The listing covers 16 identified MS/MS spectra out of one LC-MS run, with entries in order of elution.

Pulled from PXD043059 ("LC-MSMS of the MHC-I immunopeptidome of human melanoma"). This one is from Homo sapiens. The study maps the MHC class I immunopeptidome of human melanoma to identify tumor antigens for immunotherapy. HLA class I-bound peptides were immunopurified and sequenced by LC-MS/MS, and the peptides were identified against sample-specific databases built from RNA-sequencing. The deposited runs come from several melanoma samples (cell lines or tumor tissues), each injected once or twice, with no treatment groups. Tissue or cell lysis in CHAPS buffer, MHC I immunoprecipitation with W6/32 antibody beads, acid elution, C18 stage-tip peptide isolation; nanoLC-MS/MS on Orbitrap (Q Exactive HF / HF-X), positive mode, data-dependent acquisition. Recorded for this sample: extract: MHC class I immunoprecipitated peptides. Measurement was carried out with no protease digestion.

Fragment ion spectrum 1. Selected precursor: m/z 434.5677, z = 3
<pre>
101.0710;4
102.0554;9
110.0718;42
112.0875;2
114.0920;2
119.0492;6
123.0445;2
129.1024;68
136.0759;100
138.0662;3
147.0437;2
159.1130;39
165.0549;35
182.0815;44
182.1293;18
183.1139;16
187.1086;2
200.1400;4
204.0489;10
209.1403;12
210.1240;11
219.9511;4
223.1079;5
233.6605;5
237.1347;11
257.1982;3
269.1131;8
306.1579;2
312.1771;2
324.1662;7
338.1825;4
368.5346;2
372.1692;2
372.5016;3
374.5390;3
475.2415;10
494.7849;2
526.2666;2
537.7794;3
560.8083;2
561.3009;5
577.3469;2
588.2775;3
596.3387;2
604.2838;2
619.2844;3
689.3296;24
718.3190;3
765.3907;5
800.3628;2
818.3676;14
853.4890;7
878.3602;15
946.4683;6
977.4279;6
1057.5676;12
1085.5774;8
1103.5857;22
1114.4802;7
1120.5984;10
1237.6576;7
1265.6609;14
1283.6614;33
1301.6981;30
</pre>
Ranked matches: {"QVKKETRYSY": "99%"}
Mods: none; Error: +2.9 ppm; Matched intensity: 37%; Cleavages seen: 7 of 9; Organism: Homo sapiens; Neutral mass: 1300.681 Da
Assignments:
- 101.0710: a1
- 102.0554: immonium E
- 112.0875: immonium R-NH3
- 136.0759: immonium Y
- 182.0815: y1
- 200.1400: a2
- 210.1240: b2-H2O
- 233.6605: b4-H2O++
- 269.1131: y2
- 537.7794: y8++
- 560.8083: b9++
- 588.2775: y4
- 596.3387: b5-NH3
- 689.3296: y5
- 800.3628: y6-H2O
- 818.3676: y6
- 853.4890: b7-NH3
- 946.4683: y7
- 1103.5857: b9-NH3
- 1120.5984: b9

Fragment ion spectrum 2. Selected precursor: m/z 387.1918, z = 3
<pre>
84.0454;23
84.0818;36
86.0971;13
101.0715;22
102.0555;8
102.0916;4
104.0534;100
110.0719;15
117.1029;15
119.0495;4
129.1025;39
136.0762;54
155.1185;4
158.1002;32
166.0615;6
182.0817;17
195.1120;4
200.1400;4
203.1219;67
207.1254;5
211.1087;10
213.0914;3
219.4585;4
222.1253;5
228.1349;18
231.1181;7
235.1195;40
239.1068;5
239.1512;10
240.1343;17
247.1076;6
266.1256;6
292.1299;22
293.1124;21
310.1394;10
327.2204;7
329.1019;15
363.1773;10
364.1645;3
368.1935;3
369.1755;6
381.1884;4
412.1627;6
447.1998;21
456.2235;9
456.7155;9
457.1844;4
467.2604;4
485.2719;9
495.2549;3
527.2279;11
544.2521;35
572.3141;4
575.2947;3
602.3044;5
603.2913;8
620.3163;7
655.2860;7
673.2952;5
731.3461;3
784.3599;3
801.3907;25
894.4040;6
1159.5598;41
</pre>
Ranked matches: {"MVQKEPHQY": "99%"}
Mods: none; Error: +3.8 ppm; Matched intensity: 71%; Cleavages seen: 7 of 8; Organism: Homo sapiens; Neutral mass: 1158.554 Da
Assignments:
- 84.0454: immonium E-H2O
- 84.0818: immonium K-NH3
- 101.0715: immonium Q
- 102.0555: immonium E
- 104.0534: immonium M
- 110.0719: immonium H
- 136.0762: immonium Y
- 182.0817: y1
- 200.1400: internal VQ-CO
- 203.1219: a2
- 207.1254: internal PH-CO
- 228.1349: internal VQ
- 231.1181: b2
- 235.1195: internal PH
- 266.1256: internal HQ
- 292.1299: y2-H2O
- 293.1124: y2-NH3
- 310.1394: y2
- 363.1773: internal PHQ
- 364.1645: internal EPH
- 381.1884: precursor-H2O+++
- 447.1998: y3
- 456.2235: y7-H2O++
- 456.7155: y7-NH3++
- 485.2719: internal VQKE
- 527.2279: y4-NH3
- 544.2521: y4
- 655.2860: y5-H2O
- 673.2952: y5
- 784.3599: y6-NH3
- 801.3907: y6
- 1159.5598: precursor

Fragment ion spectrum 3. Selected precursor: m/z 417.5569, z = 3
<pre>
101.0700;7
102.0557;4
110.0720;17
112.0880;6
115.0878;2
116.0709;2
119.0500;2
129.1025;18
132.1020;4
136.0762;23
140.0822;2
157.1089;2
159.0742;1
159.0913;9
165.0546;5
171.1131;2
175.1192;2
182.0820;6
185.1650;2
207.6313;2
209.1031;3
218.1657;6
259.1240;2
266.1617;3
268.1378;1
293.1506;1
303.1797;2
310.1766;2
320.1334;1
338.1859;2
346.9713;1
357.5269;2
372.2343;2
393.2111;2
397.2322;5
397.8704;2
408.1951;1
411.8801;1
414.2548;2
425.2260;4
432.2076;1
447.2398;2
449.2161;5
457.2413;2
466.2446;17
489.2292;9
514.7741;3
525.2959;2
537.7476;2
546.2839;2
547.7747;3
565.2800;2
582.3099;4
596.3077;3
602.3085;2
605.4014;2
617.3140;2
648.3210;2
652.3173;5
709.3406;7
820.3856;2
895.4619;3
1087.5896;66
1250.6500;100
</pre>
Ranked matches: {"RTRQGWQRY": "99%"}
Mods: none; Error: +4.8 ppm; Matched intensity: 52%; Cleavages seen: 7 of 8; Organism: Homo sapiens; Neutral mass: 1249.649 Da
Assignments:
- 101.0700: immonium Q
- 112.0880: immonium R-NH3
- 136.0762: immonium Y
- 159.0913: immonium W
- 182.0820: y1
- 207.6313: b3++
- 338.1859: y2
- 393.2111: b6++
- 397.2322: b3-NH3
- 411.8801: precursor-NH3+++
- 414.2548: b3
- 449.2161: y3-NH3
- 457.2413: b7++
- 466.2446: y3
- 525.2959: b4-NH3
- 547.7747: y8++
- 582.3099: b5-NH3
- 652.3173: y4
- 709.3406: y5
- 820.3856: y6-NH3
- 895.4619: b7-H2O
- 1250.6500: precursor

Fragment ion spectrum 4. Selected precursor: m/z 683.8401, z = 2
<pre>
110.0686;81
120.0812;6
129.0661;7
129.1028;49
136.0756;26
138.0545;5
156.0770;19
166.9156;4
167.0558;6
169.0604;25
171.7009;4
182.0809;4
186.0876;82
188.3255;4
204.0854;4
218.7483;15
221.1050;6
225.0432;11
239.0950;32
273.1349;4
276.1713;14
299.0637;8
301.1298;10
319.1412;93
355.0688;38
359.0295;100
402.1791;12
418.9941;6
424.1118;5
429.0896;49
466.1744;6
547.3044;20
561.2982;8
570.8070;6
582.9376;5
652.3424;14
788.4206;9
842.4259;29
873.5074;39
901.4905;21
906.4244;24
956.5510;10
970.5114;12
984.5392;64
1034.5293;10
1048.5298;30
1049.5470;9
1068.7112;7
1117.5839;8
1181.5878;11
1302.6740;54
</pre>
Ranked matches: {"GQFKGRNIM(+15.99)HY": "99%"}
Mods: oxidation on M9; Error: +3.3 ppm; Matched intensity: 52%; Cleavages seen: 7 of 10; Organism: Homo sapiens; Neutral mass: 1365.666 Da
Assignments:
- 110.0686: immonium H
- 120.0812: immonium F
- 136.0756: immonium Y
- 169.0604: b2-NH3
- 182.0809: y1
- 186.0876: b2
- 301.1298: y2-H2O
- 319.1412: y2
- 402.1791: y3-CH4SO
- 466.1744: y3
- 788.4206: b7
- 842.4259: y7-CH4SO
- 873.5074: a8
- 901.4905: b8
- 906.4244: y7
- 984.5392: b9-CH4SO
- 1034.5293: y8
- 1048.5298: b9
- 1117.5839: y9-CH4SO
- 1181.5878: y9

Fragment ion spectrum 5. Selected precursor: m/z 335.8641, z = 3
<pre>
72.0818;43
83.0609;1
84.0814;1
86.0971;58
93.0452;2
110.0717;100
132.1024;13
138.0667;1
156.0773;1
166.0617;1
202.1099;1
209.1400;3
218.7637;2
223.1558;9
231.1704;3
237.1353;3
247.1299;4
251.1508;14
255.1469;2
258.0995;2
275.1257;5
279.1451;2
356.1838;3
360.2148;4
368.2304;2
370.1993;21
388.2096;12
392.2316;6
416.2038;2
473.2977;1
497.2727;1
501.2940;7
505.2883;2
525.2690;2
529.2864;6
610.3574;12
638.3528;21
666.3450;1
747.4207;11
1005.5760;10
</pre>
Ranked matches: {"HLHIHHVI": "99%"}
Mods: none; Error: +3.6 ppm; Matched intensity: 88%; Cleavages seen: 6 of 7; Organism: Homo sapiens; Neutral mass: 1004.570 Da
Assignments:
- 72.0818: immonium V
- 86.0971: immonium L/I
- 110.0717: immonium H
- 132.1024: y1
- 209.1400: internal HV-CO
- 223.1558: a2
- 231.1704: y2
- 237.1353: internal HV
- 247.1299: internal HH-CO
- 251.1508: b2
- 275.1257: internal HH
- 360.2148: a3
- 368.2304: y3
- 370.1993: b3-H2O
- 388.2096: b3
- 473.2977: a4
- 501.2940: b4
- 505.2883: y4
- 525.2690: internal HIHH
- 610.3574: a5
- 638.3528: b5
- 1005.5760: precursor

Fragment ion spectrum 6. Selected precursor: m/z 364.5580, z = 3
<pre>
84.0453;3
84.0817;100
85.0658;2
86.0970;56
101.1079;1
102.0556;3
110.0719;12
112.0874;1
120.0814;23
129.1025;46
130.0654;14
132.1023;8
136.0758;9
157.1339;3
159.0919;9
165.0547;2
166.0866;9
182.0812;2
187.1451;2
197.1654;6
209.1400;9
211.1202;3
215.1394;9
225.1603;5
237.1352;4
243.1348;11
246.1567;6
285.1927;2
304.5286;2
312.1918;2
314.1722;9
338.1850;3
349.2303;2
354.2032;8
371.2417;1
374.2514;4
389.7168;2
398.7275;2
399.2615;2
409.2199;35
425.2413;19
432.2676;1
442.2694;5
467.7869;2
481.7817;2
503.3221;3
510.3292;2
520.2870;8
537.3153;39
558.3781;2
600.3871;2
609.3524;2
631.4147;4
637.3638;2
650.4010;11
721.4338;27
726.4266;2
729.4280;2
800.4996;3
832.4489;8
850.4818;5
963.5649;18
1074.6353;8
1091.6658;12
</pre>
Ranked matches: {"KLEAIKARY": "99%"}
Mods: none; Error: +2.1 ppm; Matched intensity: 64%; Cleavages seen: 8 of 8; Organism: Homo sapiens; Neutral mass: 1090.652 Da
Assignments:
- 84.0453: immonium E-H2O
- 84.0817: immonium K-NH3
- 86.0970: immonium L/I
- 101.1079: a1
- 102.0556: immonium E
- 112.0874: immonium R-NH3
- 136.0758: immonium Y
- 182.0812: y1
- 215.1394: internal LE-CO
- 225.1603: b2-NH3
- 243.1348: internal LE
- 314.1722: internal LEA
- 338.1850: y2
- 354.2032: b3-NH3
- 409.2199: y3
- 425.2413: b4-NH3
- 442.2694: b4
- 520.2870: y4-NH3
- 537.3153: y4
- 650.4010: y5
- 721.4338: y6
- 850.4818: y7
- 963.5649: y8
- 1091.6658: precursor

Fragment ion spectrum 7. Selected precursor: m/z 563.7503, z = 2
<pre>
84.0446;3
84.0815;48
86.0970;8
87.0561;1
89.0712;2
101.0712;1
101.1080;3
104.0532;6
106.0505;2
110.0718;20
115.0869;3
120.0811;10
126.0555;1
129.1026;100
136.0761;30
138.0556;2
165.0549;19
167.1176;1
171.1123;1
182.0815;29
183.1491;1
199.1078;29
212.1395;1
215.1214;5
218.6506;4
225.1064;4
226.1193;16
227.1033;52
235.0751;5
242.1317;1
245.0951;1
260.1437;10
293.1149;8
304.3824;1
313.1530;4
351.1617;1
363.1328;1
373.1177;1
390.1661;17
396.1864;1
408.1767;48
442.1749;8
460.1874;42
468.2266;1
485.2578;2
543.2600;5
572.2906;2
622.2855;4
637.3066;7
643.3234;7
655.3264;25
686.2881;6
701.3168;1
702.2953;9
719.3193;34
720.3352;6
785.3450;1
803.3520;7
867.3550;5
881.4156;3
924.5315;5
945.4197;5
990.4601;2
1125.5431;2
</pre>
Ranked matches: {"KMPQSM(+15.99)PEY": "99%"}
Mods: oxidation on M6; Error: +2.3 ppm; Matched intensity: 50%; Cleavages seen: 5 of 8; Organism: Homo sapiens; Neutral mass: 1125.486 Da
Assignments:
- 84.0446: immonium E-H2O
- 84.0815: immonium K-NH3
- 101.0712: immonium Q
- 101.1080: a1
- 104.0532: immonium M
- 136.0761: immonium Y
- 182.0815: y1
- 242.1317: b2-H2O
- 260.1437: b2
- 293.1149: y2-H2O
- 313.1530: internal PQS
- 351.1617: b6-H2O++
- 363.1328: internal QSM(+15.99)
- 390.1661: y3-H2O
- 408.1767: y3
- 460.1874: internal PQSM(+15.99)
- 468.2266: b4-NH3
- 485.2578: b4
- 572.2906: b5
- 655.3264: b6-CH4SO
- 686.2881: internal PQSM(+15.99)PE
- 701.3168: b6-H2O
- 702.2953: b6-NH3
- 719.3193: b6
- 867.3550: y7
- 881.4156: b8-CH4SO
- 945.4197: b8

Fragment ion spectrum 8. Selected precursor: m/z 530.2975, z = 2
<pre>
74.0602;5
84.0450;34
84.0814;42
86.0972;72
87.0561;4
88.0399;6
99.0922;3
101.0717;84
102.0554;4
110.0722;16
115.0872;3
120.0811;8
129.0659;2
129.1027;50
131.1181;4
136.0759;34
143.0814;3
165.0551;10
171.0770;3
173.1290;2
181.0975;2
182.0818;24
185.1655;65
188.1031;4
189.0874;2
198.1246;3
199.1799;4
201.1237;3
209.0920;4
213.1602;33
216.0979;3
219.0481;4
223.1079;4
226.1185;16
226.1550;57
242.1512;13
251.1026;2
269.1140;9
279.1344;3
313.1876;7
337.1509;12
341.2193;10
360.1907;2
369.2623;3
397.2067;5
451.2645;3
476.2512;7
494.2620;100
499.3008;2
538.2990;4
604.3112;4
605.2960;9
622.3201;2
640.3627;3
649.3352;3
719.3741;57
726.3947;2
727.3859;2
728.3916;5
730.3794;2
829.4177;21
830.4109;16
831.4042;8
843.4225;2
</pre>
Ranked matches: {"VLQPQPKSY": "99%"}
Mods: none; Error: +4.2 ppm; Matched intensity: 79%; Cleavages seen: 7 of 8; Organism: Homo sapiens; Neutral mass: 1058.580 Da
Assignments:
- 84.0450: immonium Q-NH3
- 84.0814: immonium K-NH3
- 86.0972: immonium L/I
- 101.0717: immonium Q
- 136.0759: immonium Y
- 182.0818: y1
- 185.1655: a2
- 198.1246: internal QP-CO
- 213.1602: b2
- 226.1185: internal QP
- 226.1550: internal PK
- 242.1512: internal LQ
- 251.1026: y2-H2O
- 269.1140: y2
- 313.1876: internal PKS
- 341.2193: b3
- 360.1907: y6++
- 397.2067: y3
- 451.2645: internal PQPK
- 476.2512: y4-H2O
- 494.2620: y4
- 538.2990: internal PQPKS
- 604.3112: y5-H2O
- 605.2960: y5-NH3
- 622.3201: y5
- 719.3741: y6
- 829.4177: y7-H2O
- 830.4109: y7-NH3

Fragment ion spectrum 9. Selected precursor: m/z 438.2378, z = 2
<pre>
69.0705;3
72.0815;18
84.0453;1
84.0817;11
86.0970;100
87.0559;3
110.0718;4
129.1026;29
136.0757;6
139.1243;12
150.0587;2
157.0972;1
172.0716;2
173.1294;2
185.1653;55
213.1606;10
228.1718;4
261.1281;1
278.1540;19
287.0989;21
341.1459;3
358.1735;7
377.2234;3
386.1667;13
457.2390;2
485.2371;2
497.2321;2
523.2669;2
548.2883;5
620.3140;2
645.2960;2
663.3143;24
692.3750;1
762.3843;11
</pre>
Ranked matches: {"IVDGNVKM": "99%"}
Mods: none; Error: +3.2 ppm; Matched intensity: 79%; Cleavages seen: 6 of 7; Neutral mass: 874.461 Da
Assignments:
- 72.0815: immonium V
- 84.0817: immonium K-NH3
- 86.0970: immonium L/I
- 87.0559: immonium N
- 150.0587: y1
- 172.0716: internal GN
- 185.1653: a2
- 213.1606: b2
- 228.1718: internal VK
- 261.1281: y2-NH3
- 278.1540: y2
- 287.0989: internal DGN
- 377.2234: y3
- 386.1667: internal VDGN
- 548.2883: y5
- 663.3143: y6
- 762.3843: y7

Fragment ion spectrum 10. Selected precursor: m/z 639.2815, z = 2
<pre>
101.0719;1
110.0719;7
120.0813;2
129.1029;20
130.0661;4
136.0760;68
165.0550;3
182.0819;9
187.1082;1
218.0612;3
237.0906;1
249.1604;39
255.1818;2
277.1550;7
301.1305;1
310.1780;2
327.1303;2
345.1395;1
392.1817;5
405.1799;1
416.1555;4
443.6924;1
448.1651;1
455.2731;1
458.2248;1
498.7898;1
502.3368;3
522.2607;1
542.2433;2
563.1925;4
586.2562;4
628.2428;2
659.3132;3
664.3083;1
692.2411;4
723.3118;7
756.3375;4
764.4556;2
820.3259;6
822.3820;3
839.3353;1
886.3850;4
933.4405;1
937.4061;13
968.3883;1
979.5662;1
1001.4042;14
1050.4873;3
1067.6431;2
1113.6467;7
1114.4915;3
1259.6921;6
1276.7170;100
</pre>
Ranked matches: {"YLDYHM(+15.99)EKY": "99%"}
Mods: oxidation on M6; Error: +3.9 ppm; Matched intensity: 53%; Cleavages seen: 8 of 8; Organism: Homo sapiens; Neutral mass: 1276.548 Da
Assignments:
- 110.0719: immonium H
- 136.0760: immonium Y
- 182.0819: y1
- 249.1604: a2
- 277.1550: b2
- 301.1305: internal YH
- 310.1780: y2
- 392.1817: b3
- 405.1799: internal M(+15.99)EK
- 416.1555: internal DYH
- 443.6924: y6++
- 448.1651: internal YHM(+15.99)
- 522.2607: y4-CH4SO
- 542.2433: internal HM(+15.99)EK
- 563.1925: internal DYHM(+15.99)
- 586.2562: y4
- 659.3132: y5-CH4SO
- 723.3118: y5
- 822.3820: y6-CH4SO
- 839.3353: b6
- 886.3850: y6
- 937.4061: y7-CH4SO
- 968.3883: b7
- 1001.4042: y7
- 1050.4873: y8-CH4SO
- 1114.4915: y8

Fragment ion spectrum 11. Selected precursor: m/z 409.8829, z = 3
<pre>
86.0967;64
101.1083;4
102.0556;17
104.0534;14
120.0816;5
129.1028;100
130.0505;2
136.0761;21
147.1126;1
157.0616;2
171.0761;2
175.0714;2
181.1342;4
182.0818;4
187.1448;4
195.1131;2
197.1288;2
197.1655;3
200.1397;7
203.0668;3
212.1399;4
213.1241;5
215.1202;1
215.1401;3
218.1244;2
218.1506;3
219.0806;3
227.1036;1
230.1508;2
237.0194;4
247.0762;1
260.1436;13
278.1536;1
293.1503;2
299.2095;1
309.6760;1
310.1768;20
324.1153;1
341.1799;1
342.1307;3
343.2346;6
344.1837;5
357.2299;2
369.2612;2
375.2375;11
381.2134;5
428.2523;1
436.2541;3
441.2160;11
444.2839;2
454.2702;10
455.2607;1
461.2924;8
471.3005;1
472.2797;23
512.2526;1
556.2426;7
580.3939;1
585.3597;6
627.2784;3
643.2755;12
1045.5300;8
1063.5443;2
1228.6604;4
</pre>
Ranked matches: {"KTIEISDMKY": "99%"}
Mods: none; Error: +4.2 ppm; Matched intensity: 57%; Cleavages seen: 8 of 9; Organism: Homo sapiens; Neutral mass: 1226.627 Da
Assignments:
- 86.0967: immonium L/I
- 101.1083: a1
- 102.0556: immonium E
- 104.0534: immonium M
- 136.0761: immonium Y
- 175.0714: internal SD-CO
- 182.0818: y1
- 187.1448: internal TI-CO
- 197.1288: internal TI-H2O
- 203.0668: internal SD
- 212.1399: b2-H2O
- 213.1241: b2-NH3
- 215.1401: internal TI
- 219.0806: internal DM-CO
- 230.1508: b2
- 247.0762: internal DM
- 260.1436: internal MK
- 293.1503: y2-NH3
- 310.1768: y2
- 343.2346: b3
- 344.1837: internal TIE
- 441.2160: y3
- 444.2839: a4
- 454.2702: b4-H2O
- 472.2797: b4
- 556.2426: y4
- 585.3597: b5
- 643.2755: y5
Probably mixed in: KVFPEDMAKY [z=3] - b3 375.2375, y3 381.2134, y4 512.2526, y5 627.2784

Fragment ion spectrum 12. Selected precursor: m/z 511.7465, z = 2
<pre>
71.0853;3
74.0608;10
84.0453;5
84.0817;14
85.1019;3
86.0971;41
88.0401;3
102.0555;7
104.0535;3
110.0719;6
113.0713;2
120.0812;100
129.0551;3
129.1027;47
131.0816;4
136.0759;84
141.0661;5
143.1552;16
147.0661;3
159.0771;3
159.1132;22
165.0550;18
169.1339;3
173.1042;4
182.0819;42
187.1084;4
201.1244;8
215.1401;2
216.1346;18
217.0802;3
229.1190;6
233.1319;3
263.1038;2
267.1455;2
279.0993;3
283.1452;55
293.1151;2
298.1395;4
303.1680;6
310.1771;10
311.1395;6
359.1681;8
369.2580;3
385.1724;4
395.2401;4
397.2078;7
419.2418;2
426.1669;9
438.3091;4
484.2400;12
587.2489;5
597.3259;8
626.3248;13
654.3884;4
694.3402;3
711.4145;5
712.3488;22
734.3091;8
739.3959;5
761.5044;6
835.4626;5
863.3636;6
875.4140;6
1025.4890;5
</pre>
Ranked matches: {"FYDLSSKY": "99%"}
Mods: none; Error: +2.7 ppm; Matched intensity: 62%; Cleavages seen: 7 of 7; Organism: Homo sapiens; Neutral mass: 1021.478 Da
Assignments:
- 84.0817: immonium K-NH3
- 86.0971: immonium L/I
- 88.0401: immonium D
- 120.0812: immonium F
- 136.0759: immonium Y
- 182.0819: y1
- 201.1244: internal LS
- 216.1346: internal SK
- 229.1190: internal DL
- 279.0993: internal YD
- 283.1452: a2
- 303.1680: internal SSK
- 310.1771: y2
- 311.1395: b2
- 397.2078: y3
- 426.1669: b3
- 484.2400: y4
- 597.3259: y5
- 694.3402: y6-H2O
- 712.3488: y6
- 875.4140: y7

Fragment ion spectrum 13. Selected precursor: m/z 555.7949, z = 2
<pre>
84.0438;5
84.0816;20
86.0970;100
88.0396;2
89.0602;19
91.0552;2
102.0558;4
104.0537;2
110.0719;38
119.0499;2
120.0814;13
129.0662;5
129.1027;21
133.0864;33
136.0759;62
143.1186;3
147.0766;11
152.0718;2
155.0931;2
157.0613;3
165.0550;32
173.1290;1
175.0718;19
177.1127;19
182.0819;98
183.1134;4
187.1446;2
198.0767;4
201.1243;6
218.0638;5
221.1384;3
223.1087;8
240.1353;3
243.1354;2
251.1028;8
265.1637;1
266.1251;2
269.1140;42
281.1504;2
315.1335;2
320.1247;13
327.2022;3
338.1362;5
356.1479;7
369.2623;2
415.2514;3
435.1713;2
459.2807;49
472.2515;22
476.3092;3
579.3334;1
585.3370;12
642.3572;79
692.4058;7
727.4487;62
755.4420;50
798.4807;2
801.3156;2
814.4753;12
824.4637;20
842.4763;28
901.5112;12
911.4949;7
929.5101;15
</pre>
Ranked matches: {"RLSDLGISSY": "99%"}
Mods: none; Error: +3.2 ppm; Matched intensity: 67%; Cleavages seen: 6 of 9; Organism: Homo sapiens; Neutral mass: 1109.575 Da
Assignments:
- 86.0970: immonium L/I
- 88.0396: immonium D
- 136.0759: immonium Y
- 147.0766: internal SS-CO
- 157.0613: internal SS-H2O
- 173.1290: internal LS-CO
- 175.0718: internal SS
- 182.0819: y1
- 183.1134: internal LS-H2O
- 201.1243: internal LS
- 251.1028: y2-H2O
- 269.1140: y2
- 338.1362: y3-H2O
- 356.1479: y3
- 472.2515: b4
- 585.3370: b5
- 642.3572: b6
- 727.4487: a7
- 755.4420: b7
- 814.4753: a8
- 824.4637: b8-H2O
- 842.4763: b8
- 901.5112: a9
- 911.4949: b9-H2O
- 929.5101: b9

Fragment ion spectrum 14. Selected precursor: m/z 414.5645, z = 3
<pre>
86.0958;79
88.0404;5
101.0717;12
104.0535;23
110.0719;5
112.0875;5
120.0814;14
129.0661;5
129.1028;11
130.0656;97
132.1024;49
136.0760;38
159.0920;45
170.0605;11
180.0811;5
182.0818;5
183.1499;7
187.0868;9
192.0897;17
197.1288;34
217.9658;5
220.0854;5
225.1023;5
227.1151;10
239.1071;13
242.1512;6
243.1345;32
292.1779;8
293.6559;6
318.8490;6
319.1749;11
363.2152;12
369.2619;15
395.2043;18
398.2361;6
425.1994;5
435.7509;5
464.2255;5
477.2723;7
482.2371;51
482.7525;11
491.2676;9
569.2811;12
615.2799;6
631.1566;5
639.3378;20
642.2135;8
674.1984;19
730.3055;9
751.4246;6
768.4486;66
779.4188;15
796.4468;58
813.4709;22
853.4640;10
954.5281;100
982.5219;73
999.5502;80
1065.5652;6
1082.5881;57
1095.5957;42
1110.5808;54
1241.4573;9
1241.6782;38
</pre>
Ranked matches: {"SREGRPIWQL": "90%"}
Mods: none; Error: +3.2 ppm; Matched intensity: 52%; Cleavages seen: 4 of 9; Organism: Homo sapiens; Neutral mass: 1240.672 Da
Assignments:
- 86.0958: immonium L/I
- 101.0717: immonium Q
- 112.0875: immonium R-NH3
- 132.1024: y1
- 159.0920: immonium W
- 227.1151: b2-NH3
- 242.1512: y2-H2O
- 243.1345: y2-NH3
- 293.6559: b5++
- 398.2361: y6-NH3++
- 482.7525: b8-H2O++
- 491.2676: y8-NH3++
- 569.2811: b5-NH3
- 768.4486: a7
- 779.4188: b7-NH3
- 796.4468: b7
- 954.5281: a8
- 982.5219: b8
- 1082.5881: a9
- 1110.5808: b9
- 1241.6782: precursor

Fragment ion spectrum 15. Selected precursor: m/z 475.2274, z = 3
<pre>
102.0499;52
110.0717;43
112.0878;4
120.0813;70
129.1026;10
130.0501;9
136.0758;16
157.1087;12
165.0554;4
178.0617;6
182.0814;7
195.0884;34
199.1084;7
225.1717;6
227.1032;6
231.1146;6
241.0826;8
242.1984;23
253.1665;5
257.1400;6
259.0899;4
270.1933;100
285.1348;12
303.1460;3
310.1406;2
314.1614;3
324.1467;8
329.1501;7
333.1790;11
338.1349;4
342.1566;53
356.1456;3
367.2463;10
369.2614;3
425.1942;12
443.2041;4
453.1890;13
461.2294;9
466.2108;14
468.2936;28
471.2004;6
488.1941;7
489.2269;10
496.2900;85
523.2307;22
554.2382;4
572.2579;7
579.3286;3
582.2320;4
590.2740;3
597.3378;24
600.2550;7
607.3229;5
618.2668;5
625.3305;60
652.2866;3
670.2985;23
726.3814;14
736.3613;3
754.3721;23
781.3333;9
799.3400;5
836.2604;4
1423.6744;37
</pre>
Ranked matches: {"RLPEEEFGHFY": "99%"}
Mods: none; Error: +2.5 ppm; Matched intensity: 77%; Cleavages seen: 9 of 10; Organism: Homo sapiens; Neutral mass: 1422.660 Da
Assignments:
- 110.0717: immonium H
- 112.0878: immonium R-NH3
- 120.0813: immonium F
- 136.0758: immonium Y
- 182.0814: y1
- 195.0884: internal GH
- 199.1084: internal PE-CO
- 227.1032: internal PE
- 242.1984: a2
- 253.1665: b2-NH3
- 257.1400: internal HF-CO
- 270.1933: b2
- 285.1348: internal HF
- 329.1501: y2
- 338.1349: internal PEE-H2O
- 342.1566: internal FGH
- 356.1456: internal PEE
- 367.2463: b3
- 466.2108: y3
- 468.2936: a4
- 471.2004: internal EFGH
- 489.2269: internal FGHF
- 496.2900: b4
- 523.2307: y4
- 597.3378: a5
- 607.3229: b5-H2O
- 625.3305: b5
- 670.2985: y5
- 726.3814: a6
- 736.3613: b6-H2O
- 754.3721: b6
- 781.3333: y6-H2O
- 799.3400: y6
- 1423.6744: precursor

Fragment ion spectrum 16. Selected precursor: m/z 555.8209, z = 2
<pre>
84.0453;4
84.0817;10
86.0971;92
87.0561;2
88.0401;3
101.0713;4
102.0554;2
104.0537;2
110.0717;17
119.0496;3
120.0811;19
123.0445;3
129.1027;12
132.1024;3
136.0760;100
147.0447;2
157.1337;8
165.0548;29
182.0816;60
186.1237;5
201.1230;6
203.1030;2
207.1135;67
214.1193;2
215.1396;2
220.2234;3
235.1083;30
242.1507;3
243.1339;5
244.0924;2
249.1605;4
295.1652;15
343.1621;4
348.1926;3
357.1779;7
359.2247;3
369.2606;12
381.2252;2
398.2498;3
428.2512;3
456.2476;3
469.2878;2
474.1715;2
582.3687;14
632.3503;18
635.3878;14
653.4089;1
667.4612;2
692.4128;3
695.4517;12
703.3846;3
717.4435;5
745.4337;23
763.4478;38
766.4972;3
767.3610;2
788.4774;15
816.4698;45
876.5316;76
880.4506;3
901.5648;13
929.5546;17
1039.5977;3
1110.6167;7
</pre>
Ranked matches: {"AYLQRIALY": "99%"}
Mods: none; Error: +3.5 ppm; Matched intensity: 74%; Cleavages seen: 8 of 8; Neutral mass: 1109.627 Da
Assignments:
- 84.0453: immonium Q-NH3
- 86.0971: immonium L/I
- 101.0713: immonium Q
- 136.0760: immonium Y
- 182.0816: y1
- 207.1135: a2
- 235.1083: b2
- 242.1507: internal LQ
- 295.1652: y2
- 348.1926: b3
- 398.2498: internal LQR
- 469.2878: internal QRIA
- 632.3503: b5
- 635.3878: y5
- 717.4435: a6
- 745.4337: b6
- 763.4478: y6
- 788.4774: a7
- 816.4698: b7
- 876.5316: y7
- 901.5648: a8
- 929.5546: b8
- 1039.5977: y8